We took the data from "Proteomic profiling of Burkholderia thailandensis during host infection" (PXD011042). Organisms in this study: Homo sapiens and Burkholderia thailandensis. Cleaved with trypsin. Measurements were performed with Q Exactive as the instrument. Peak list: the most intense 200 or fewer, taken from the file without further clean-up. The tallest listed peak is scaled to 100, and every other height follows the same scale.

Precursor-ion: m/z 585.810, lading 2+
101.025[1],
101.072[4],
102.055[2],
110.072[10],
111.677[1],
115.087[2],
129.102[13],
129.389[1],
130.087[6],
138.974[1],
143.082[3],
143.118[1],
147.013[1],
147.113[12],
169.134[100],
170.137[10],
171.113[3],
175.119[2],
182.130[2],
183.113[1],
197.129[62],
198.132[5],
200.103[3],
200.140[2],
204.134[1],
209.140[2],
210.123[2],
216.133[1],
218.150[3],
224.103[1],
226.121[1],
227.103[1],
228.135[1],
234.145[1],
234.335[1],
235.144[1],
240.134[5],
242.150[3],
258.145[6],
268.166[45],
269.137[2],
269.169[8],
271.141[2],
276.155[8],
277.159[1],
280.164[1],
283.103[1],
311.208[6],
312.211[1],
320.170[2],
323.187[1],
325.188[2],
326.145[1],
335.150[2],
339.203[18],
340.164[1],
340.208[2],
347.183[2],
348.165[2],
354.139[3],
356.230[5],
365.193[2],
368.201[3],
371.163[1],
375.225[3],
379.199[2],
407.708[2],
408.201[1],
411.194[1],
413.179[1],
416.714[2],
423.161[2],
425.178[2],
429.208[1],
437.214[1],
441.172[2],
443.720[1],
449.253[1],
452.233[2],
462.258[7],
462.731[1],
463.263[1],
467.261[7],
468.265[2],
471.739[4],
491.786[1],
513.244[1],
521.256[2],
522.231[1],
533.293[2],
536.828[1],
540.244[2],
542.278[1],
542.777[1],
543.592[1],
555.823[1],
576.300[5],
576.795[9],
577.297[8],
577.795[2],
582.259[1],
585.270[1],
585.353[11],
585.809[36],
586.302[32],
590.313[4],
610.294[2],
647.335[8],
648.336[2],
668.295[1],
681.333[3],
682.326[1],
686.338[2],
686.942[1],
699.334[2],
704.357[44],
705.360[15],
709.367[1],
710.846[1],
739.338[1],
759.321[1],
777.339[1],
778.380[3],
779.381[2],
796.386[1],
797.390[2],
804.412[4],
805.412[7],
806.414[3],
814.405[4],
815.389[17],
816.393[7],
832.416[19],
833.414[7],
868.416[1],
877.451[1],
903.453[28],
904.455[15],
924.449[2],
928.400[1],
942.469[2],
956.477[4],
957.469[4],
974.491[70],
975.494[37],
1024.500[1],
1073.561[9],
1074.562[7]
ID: PVAAQGGGASVEK
Chance of being right: 99%
Modified residues: none; Monoisotopic mass: 1169.6041 Da; Matched intensity: 77%; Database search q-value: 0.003; Measured neutral mass: 1169.605 Da; Order taken from the database: none
Labelled peaks:
- Q immonium, 101.072
- E immonium, 102.055
- internal-AA-CO, 115.087
- y1-H2O, 129.102
- y1-NH3, 130.087
- internal-AA, 143.082
- internal-VA-CO, 143.118
- y1, 147.113
- a2, 169.134
- a2 M+1, 170.137
- internal-VA, 171.113
- b2, 197.129
- b2 M+1, 198.132
- internal-AQ, 200.103
- internal-VAA, 242.150
- y2-H2O, 258.145
- b3, 268.166
- b3 M+1, 269.169
- internal-AAQ, 271.141
- y2, 276.155
- y2 M+1, 277.159
- a4, 311.208
- a4 M+1, 312.211
- b4, 339.203
- b4 M+1, 340.208
- y3, 375.225
- y9-H2O^2, 407.708
- y9-NH3^2, 408.201
- y9^2, 416.714
- y10-NH3^2, 443.720
- b5-H2O, 449.253
- y10^2, 452.233
- y4, 462.258
- y4 M+1, 463.263
- b5, 467.261
- b5 M+1, 468.265
- y5, 533.293
- prec^2, 585.809
- y6, 590.313
- y7, 647.335
- y7 M+1, 648.336
- y8, 704.357
- y8 M+1, 705.360
- b9, 709.367
- b10-H2O, 778.380
- b10-H2O M+1, 779.381
- b10, 796.386
- y9-H2O, 814.405
- y9-NH3, 815.389
- y9-NH3 M+1, 816.393
- y9, 832.416
- y9 M+1, 833.414
- b11-H2O, 877.451
- y10, 903.453
- y10 M+1, 904.455
- y11-H2O, 956.477
- y11, 974.491
- y11 M+1, 975.494
- b12, 1024.500
- y12, 1073.561
- y12 M+1, 1074.562